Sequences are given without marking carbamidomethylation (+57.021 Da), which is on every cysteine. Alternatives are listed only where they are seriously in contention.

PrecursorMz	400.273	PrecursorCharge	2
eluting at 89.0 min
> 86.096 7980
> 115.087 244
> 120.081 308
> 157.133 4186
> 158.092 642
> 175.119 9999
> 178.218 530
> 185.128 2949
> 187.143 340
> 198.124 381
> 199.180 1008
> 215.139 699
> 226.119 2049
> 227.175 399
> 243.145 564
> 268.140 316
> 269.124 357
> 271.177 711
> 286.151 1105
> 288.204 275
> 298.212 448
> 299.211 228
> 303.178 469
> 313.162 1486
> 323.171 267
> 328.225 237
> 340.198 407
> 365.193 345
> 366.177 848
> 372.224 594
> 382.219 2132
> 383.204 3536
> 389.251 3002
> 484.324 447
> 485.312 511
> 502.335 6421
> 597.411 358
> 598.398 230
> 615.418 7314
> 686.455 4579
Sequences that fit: {"LAILTLR": "99%"}
Matched intensity: 77%
Bond coverage: 6 of 6
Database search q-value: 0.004
Organism: Homo sapiens
Observed mass: 798.531 Da
Residues whose order the peaks leave open: none
Identified fragments: 175.119 -> y1; 288.204 -> y2; 389.251 -> y3; 502.335 -> y4; 615.418 -> y5; 686.455 -> y6; 185.128 -> b2; 298.212 -> b3; 158.092 -> y1-17; 271.177 -> y2-17; 372.224 -> y3-17; 484.324 -> y4-18; 485.312 -> y4-17; 597.411 -> y5-18; 299.211 -> y5-18^2; 157.133 -> a2; 187.143 -> internal-LT-28; 199.180 -> internal-IL-28; 215.139 -> internal-LT; 227.175 -> internal-IL; 328.225 -> internal-ILT; 86.096 -> L/I immonium

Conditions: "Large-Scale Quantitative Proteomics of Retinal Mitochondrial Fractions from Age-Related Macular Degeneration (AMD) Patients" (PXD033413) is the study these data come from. This sample is of Homo sapiens origin. Conditions of this sample: material: retinal pigment epithelium, organelle-enriched fraction; clinical group: early AMD (Minnesota Grading System stage 2). enzyme=trypsin. Run on Orbitrap Fusion Lumos.